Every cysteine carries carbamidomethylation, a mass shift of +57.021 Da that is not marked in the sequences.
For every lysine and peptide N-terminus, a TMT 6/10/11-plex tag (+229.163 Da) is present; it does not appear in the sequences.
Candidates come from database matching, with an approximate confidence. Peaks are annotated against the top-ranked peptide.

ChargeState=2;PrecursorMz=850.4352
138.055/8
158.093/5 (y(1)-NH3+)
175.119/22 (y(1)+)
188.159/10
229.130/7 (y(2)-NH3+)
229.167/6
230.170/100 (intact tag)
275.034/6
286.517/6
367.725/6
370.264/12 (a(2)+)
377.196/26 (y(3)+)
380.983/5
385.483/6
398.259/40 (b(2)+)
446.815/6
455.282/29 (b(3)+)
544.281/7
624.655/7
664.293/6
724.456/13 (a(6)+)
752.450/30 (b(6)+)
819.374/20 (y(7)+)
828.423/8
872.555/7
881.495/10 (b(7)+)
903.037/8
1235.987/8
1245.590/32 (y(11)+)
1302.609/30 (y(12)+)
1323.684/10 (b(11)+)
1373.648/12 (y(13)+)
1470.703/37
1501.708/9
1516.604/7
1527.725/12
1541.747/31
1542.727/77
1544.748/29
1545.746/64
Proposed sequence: PAGPTVEQQGEMAR
Chance of being right: 99%
Other possibilities: none in contention
Modifications: only the fixed ones; Formula: C68[13C]4H119N20[15N]O24S; Calculated mass: 1698.8562 Da; Error: -0.2 ppm; Intensity explained: 51%; Protein match: Delta-1-pyrroline-5-carboxylate synthase (ALDH18A1, P54886); Location: 358-371; Precursor neutral mass: 1698.856 Da

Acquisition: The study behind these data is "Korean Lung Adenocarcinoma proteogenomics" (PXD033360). Source organism: Homo sapiens. Conditions of this sample: material: lung tissue; clinical group: never-smoker lung adenocarcinoma without EGFR or ALK alteration; extract: tryptic peptides, high-pH reversed-phase fraction, global proteome; fraction: 19. The protein sample was treated with trypsin for digestion. MS2 spectra: HCD, acquired on Q Exactive.